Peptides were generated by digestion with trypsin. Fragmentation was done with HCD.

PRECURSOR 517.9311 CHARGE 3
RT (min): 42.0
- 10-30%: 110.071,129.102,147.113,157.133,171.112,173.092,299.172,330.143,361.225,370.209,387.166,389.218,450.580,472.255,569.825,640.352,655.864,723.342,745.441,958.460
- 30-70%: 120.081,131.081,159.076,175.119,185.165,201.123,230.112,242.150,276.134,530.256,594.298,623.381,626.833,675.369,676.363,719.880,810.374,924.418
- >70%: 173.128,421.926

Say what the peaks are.
ion	m/z
y1	175.12
y5	594.30
y6	723.34
y7	810.37
y8	924.42
b2	159.08
b3	230.11
a2	131.08
internal-ALN	299.17
immonium F	120.08

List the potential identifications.
SAAITALNSESNFAR
Estimated confidence: near certain, 99%

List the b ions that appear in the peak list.
b2 and b3.